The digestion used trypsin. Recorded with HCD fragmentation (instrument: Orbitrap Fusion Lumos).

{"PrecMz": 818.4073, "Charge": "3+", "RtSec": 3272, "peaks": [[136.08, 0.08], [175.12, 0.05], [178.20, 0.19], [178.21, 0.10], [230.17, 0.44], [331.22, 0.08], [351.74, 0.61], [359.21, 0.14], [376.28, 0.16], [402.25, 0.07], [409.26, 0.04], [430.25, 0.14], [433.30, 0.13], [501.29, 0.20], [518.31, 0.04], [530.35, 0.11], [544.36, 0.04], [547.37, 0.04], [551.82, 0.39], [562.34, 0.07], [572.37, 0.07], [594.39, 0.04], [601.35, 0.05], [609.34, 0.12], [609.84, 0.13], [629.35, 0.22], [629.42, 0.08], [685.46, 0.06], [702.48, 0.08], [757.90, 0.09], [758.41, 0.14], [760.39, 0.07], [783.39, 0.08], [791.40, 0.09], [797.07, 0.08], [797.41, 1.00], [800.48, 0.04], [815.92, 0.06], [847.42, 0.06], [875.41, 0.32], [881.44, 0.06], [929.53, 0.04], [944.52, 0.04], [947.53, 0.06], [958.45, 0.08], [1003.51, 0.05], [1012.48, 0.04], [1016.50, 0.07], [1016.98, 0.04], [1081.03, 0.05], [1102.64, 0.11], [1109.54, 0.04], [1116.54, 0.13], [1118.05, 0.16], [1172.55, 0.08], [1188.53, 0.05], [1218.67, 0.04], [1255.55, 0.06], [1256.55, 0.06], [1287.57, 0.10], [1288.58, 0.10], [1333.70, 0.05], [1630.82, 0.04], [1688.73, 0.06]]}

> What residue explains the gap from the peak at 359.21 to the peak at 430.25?
Taking the difference yields 71.04, in agreement with alanine (A), residue mass 71.04.

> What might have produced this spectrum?
[+229.1629]-EAAQMDM[+15.9949]VN[+0.9840]DGVEDLRGK[+229.1629] (confidence 95%)

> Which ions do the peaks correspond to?
230.17 (whole tag), 331.22 (a1), 351.74 (y4++), 359.21 (b1), 376.28 (y1), 402.25 (a2), 409.26 (y5++), 430.25 (b2), 433.30 (y2), 501.29 (b3), 551.82 (y8++), 572.37 (y3-NH3), 601.35 (a4), 609.34 (y9++), 609.84 (y9++ M+1), 629.35 (b4), 685.46 (y4-NH3), 702.48 (y4), 760.39 (b5), 797.07 (precursor-CH4SO+++), 800.48 (y5-NH3), 847.42 (y13++), 875.41 (b6), 929.53 (y6-NH3), 958.45 (b7-CH4SO), 1012.48 (y16++), 1102.64 (y8), 1172.55 (b9-CH4SO), 1287.57 (b10-CH4SO), 1288.58 (b10-CH4SO M+1)

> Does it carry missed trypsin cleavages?
Yes: after R16 (1 in all).

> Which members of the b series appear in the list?
b1, b2, b3, b4, b5 and b6.